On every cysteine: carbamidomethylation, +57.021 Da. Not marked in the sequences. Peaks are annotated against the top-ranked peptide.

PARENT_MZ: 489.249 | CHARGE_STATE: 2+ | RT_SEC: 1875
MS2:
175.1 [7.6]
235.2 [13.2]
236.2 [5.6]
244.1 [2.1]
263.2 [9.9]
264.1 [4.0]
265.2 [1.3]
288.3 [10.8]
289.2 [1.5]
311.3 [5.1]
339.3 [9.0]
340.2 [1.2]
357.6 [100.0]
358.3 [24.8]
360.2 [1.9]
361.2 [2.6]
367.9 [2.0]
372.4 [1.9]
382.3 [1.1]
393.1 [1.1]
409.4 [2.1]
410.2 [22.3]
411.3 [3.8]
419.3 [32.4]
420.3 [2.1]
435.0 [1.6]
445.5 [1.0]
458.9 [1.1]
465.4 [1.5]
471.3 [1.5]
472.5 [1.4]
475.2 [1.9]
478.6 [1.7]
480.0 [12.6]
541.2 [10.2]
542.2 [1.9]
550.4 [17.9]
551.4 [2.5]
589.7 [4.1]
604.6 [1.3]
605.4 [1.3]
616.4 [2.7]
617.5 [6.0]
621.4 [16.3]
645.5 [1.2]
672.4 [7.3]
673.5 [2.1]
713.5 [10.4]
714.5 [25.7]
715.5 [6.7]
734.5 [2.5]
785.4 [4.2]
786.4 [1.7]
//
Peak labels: 175.1 (y1) | 244.1 (b2) | 288.3 (y2) | 311.3 (y5(2+)) | 339.3 (b3-18) | 367.9 (y6(2+)) | 410.2 (b4-18) | 419.3 (y3) | 420.3 (y3 isotope) | 541.2 (b5-18) | 550.4 (y4) | 551.4 (y4 isotope) | 621.4 (y5) | 672.4 (b6-18) | 673.5 (b6-18 isotope) | 734.5 (y6) | 785.4 (b7-18)
Leading candidate: ENLAMMIR, near certain
PTMs: none; Calculated mass: 976.4834 Da; Intensity explained: 37%; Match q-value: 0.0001; Measured neutral mass: 976.483 Da; Order not shown by the fragments: E1-N2

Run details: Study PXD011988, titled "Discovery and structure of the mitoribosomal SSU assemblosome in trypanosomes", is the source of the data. The sample was sourced from Trypanosoma brucei brucei TREU927. Sample details: strain: TREU927; material: affinity-purified mitoribosomal small subunit assembly intermediate. Digestion of the proteins employed trypsin. Acquisition was done on LTQ Orbitrap Elite. Fragments were measured at unit resolution, so match them within 0.5 m/z.